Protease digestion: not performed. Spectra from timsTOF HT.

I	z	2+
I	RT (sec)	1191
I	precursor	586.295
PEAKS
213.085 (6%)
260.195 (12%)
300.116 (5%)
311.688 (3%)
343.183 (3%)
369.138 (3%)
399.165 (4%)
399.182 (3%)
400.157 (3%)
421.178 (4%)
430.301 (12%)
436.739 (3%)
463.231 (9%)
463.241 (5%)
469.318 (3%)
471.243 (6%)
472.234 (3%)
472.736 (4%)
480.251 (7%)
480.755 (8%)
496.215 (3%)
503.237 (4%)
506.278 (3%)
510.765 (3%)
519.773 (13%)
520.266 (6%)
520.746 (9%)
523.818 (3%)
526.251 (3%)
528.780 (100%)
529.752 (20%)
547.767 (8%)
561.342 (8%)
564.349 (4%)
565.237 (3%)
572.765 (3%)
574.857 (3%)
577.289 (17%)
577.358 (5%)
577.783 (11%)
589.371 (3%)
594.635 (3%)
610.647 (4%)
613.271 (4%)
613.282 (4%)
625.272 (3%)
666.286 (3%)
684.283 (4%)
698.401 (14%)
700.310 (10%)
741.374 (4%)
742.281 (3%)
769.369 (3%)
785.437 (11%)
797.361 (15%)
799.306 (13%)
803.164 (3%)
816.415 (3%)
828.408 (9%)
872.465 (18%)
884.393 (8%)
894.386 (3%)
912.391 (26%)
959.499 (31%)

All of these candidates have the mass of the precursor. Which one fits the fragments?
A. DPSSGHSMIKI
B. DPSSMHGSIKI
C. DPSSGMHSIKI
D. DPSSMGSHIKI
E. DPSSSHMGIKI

It is E, DPSSSHMGIKI. Matched ions (b and y): 13 for A, 13 for B, 13 for C, 13 for D and 17 for E.

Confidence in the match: 99%
Assigned peaks:
| m/z | ion |
|---|---|
| 213.085 | b2+ |
| 260.195 | y2+ |
| 300.116 | b3+ |
| 369.138 | b4-H2O+ |
| 399.165 | internal SSSH |
| 400.157 | b8++ |
| 430.301 | y4+ |
| 436.739 | y8++ |
| 471.243 | y9-H2O++ |
| 480.251 | y9++ |
| 480.755 | y9++ isotope |
| 496.215 | internal PSSSH |
| 519.773 | y10-H2O++ |
| 520.266 | y10-NH3++ |
| 520.746 | b10++ |
| 528.780 | y10++ |
| 561.342 | y5+ |
| 577.289 | precursor-H2O++ |
| 577.783 | precursor-NH3++ |
| 698.401 | y6+ |
| 742.281 | b7+ |
| 785.437 | y7+ |
| 799.306 | b8+ |
| 872.465 | y8+ |
| 884.393 | a9+ |
| 894.386 | b9-H2O+ |
| 912.391 | b9+ |
| 959.499 | y9+ |